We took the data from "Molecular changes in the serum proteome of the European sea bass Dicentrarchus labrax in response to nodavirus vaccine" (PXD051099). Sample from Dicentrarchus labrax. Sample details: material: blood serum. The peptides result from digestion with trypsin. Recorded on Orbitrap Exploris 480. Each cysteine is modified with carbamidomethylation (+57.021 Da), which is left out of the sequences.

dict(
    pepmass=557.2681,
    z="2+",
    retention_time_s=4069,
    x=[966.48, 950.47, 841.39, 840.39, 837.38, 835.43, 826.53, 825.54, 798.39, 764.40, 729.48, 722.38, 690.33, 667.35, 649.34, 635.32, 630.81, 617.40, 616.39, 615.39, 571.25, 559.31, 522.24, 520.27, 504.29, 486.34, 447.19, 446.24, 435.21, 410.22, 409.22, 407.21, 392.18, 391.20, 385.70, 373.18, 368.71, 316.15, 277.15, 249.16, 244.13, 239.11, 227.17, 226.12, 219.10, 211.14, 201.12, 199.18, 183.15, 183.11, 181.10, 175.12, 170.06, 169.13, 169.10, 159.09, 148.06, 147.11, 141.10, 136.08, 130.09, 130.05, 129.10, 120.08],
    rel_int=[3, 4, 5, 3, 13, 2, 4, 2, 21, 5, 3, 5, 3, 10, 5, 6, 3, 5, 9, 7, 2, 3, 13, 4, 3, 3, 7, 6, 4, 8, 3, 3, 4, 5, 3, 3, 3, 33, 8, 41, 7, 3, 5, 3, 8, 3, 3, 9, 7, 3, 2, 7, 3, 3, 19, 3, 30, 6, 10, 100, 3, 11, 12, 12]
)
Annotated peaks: y1 148.06 | y2 219.10 | y3 316.15 | y4 447.19 | y7 837.38 | y8 950.47 | b2 277.15 | b3 392.18 | b4 520.27 | b5 667.35 | b6 798.39 | b8 966.48 | y1-H2O 130.05 | b5-H2O 649.34 | a2 249.16 | internal PA-CO 141.10 | internal PA 169.10 | internal DK 244.13 | internal DKF 391.20 | internal KFM 407.21 | internal DKFM 522.24 | immonium F 120.08 | immonium Y 136.08
Matches:
  YLDKFMPAE	99%
Elemental formula: C52H76N10O15S; Monoisotopic mass: 1112.5212 Da; Precursor error: +0.4 ppm; Protein: Apolipoprotein A-II (apoa2, A0A8C4DAE6); Protein positions: 135-143; Protein's organism: Dicentrarchus labrax; Precursor neutral mass: 1112.522 Da; Specificity: one end was not made by the enzyme